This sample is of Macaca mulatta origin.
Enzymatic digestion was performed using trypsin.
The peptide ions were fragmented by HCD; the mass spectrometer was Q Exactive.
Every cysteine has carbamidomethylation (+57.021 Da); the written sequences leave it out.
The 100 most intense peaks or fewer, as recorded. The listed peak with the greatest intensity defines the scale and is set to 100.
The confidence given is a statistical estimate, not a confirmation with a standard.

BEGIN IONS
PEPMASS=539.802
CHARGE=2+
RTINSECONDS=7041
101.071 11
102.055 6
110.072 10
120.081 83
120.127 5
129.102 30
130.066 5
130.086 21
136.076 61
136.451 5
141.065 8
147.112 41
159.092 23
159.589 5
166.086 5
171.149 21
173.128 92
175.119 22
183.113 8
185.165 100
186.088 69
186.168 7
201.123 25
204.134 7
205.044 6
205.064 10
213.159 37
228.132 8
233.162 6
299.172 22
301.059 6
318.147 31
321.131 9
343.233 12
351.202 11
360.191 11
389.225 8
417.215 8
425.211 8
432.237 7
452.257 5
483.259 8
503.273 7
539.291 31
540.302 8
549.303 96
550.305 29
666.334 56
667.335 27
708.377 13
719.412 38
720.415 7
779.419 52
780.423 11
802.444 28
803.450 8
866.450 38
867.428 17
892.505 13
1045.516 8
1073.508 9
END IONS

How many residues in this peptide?
Its length is 10 residues.

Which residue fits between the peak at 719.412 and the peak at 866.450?
Observed difference: 147.038. Matching residue: methionine (M) with oxidation. Residue mass: 147.035.

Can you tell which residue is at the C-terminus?
It is lysine (K).

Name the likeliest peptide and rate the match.
- LVM[Oxidation]GIPTFGK | 0.99

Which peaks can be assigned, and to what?
147.112 [y1], 204.134 [y2], 351.202 [y3], 549.303 [y5], 719.412 [y7], 866.450 [y8], 483.259 [y9++], 213.159 [b2], 360.191 [b3], 417.215 [b4], 129.102 [y1-H2O], 130.086 [y1-NH3], 802.444 [y8-CH4SO], 425.211 [y8-NH3++], 185.165 [a2], 205.064 [int. M[Oxidation]G], 318.147 [int. M[Oxidation]GI], 120.081 [imm. F], 186.168 [a2 13C], 550.305 [y5 13C], 720.415 [y7 13C], 803.450 [y8-CH4SO 13C]

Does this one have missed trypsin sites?
Missed cleavages: none.

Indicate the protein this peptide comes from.
Chitinase-3-like protein 1 (EGK_01783, A0A8J8YDZ9), residues 254 to 263 (shared; other genes: 1).

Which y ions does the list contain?
y1, y2, y3, y5, y7, y8 and y9.